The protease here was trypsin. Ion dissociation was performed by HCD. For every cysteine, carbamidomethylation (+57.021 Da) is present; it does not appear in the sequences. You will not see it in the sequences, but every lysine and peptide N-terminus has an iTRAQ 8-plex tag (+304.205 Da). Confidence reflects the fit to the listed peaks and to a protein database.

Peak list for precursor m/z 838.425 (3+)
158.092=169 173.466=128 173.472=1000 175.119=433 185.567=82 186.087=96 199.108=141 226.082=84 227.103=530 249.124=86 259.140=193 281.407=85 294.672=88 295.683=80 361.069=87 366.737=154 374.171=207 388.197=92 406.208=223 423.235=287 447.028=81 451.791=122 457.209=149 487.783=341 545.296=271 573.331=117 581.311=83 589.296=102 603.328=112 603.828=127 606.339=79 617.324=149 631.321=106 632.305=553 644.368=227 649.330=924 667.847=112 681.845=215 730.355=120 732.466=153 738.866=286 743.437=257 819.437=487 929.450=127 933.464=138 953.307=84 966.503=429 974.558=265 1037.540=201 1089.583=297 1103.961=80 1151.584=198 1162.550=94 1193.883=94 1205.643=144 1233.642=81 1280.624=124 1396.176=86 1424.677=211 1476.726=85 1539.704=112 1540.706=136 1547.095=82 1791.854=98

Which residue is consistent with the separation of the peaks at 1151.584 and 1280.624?
The gap comes to 129.040. The residue that fits is glutamate (E), residue mass 129.043.

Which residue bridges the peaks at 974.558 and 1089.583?
Between the peaks lies a gap of 115.025, matching aspartate (D), for which the residue mass is 115.027.

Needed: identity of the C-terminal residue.
R, arginine.

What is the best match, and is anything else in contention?
REAVVDDGSENAFGIPEFTR
Match confidence: 0.99

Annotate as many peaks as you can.
y1-NH3 158.092
y1 175.119
internal NA 186.087
internal PE-CO 199.108
internal PE 227.103
internal FT 249.124
y2-NH3 259.140
b2^2 295.683
internal PEF 374.171
y3-NH3 406.208
y3 423.235
b6^2 487.783
b7^2 545.296
b2-NH3 573.331
b9^2 617.324
y5-H2O 631.321
y5-NH3 632.305
b3-NH3 644.368
y5 649.330
b10^2 681.845
b11-NH3^2 730.355
b11^2 738.866
b4-NH3 743.437
y7 819.437
y8 966.503
b6 974.558
y9 1037.540
b7 1089.583
y10 1151.584
a9 1205.643
b9 1233.642
y11 1280.624
y13 1424.677
b11 1476.726
y14 1539.704
y14 13C 1540.706

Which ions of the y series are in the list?
y1, y3, y5, y7, y8, y9, y10, y11, y13 and y14.

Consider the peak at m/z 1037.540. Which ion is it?
m/z 1037.540 represents y9, namely the last 9 residues (AFGIPEFTR), charge 1+.

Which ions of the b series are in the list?
b2, b6, b7, b9, b10 and b11.

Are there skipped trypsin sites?
1 found, after R1.